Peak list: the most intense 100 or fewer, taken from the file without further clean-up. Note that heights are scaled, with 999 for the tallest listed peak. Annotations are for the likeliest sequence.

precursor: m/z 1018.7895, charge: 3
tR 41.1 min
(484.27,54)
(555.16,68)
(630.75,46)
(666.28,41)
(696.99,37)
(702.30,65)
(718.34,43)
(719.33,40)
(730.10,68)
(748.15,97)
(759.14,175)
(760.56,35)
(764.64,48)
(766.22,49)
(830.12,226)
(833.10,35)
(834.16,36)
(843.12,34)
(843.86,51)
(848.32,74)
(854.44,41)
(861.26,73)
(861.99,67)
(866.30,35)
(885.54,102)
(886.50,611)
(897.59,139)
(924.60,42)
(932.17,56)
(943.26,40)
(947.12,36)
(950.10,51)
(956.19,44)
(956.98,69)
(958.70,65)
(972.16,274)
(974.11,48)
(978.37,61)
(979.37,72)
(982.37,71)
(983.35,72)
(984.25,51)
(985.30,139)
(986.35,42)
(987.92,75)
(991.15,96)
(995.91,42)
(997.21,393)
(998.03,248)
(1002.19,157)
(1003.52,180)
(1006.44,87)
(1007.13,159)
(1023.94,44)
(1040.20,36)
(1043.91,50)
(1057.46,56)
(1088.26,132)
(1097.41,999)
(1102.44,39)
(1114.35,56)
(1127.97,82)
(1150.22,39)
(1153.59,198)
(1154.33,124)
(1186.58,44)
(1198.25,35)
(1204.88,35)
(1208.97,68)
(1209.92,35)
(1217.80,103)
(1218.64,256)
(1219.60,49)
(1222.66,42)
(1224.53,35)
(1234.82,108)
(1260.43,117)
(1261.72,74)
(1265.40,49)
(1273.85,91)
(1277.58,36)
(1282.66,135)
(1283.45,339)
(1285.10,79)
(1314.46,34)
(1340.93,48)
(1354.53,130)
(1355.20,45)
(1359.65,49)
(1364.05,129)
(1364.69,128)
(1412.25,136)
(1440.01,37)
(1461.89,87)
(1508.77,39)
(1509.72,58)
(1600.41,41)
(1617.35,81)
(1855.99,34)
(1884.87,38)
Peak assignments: 484.27: y4; 555.16: y5; 702.30: y6; 748.15: b6; 759.14: y7; 830.12: y8; 848.32: b14++; 861.26: b7; 886.50: y16++; 897.59: b15++; 943.26: y9; 972.16: y18++; 985.30: y26+++; 1006.44: b8-H2O; 1088.26: y20-H2O++; 1097.41: y20++; 1154.33: y21++; 1218.64: y22++; 1260.43: y12; 1265.40: b11-H2O; 1282.66: y23++; 1283.45: b11; 1354.53: b24++; 1359.65: y13; 1364.05: y24++; 1412.25: b25++
Candidate peptides:
#1 TPEYQELYSGDPQ[+0.9840]WVTESIAGM[+15.9949]AHDGR - 95%
Chemical formula: C132H192N34O48S
Calculated monoisotopic mass: 3053.3349 Da
Matched intensity: 48%
Cleavages seen: 18 of 26
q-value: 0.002
Source protein: Formate acetyltransferase (C8U37_10827, A0A2T5IKY9)
Position in protein: 309-335
Observed mass: 3053.347 Da

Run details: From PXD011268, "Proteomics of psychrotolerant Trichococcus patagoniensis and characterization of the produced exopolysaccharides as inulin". Organism: Trichococcus patagoniensis. Experimental condition: strain: DSM 18806T; material: cells; treatment: growth at 30 °C; extract: French press lysate, in-gel tryptic digest; fraction: gel slice a. The proteins had been digested by trypsin. Instrument: LTQ Orbitrap; fragmentation: CID. Fragments were measured at unit resolution, so match them within 0.5 m/z.